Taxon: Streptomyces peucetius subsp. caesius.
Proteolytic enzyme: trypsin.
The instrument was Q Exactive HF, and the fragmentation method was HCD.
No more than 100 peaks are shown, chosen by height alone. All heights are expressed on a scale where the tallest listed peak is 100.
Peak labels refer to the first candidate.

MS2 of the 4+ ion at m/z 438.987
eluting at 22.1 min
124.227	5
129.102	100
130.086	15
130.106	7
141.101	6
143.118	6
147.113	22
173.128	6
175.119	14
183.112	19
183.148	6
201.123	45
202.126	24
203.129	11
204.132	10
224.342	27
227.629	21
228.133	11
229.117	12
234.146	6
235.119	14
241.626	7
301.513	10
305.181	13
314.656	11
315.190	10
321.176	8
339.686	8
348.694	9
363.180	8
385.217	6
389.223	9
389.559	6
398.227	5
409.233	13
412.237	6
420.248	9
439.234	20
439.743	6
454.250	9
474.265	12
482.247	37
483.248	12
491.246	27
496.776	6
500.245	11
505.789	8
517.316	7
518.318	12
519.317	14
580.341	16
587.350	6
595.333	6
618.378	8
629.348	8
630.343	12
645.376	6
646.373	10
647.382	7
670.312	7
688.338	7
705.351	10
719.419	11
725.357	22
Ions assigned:
  129.102 y1-H2O
  130.086 y1-NH3
  130.106 y1-H2O isotope
  147.113 y1
  201.123 a2
  229.117 b2
  305.181 y3
  314.656 y6^2+
  363.180 y7^2+
  385.217 b3
  491.246 y5
  500.245 b4
  505.789 b9-H2O^2+
  670.312 b6-H2O
  725.357 y7
Rank 1: EVRDTSLKVPHGETGK (very strong)
Formula: C74H125N23O26
Matched intensity: 37%
Cleavages seen: 8 of 15
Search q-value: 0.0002
Source protein: DNA-directed RNA polymerase subunit beta (rpoB, A0ABY6IC83)
Location: 817-832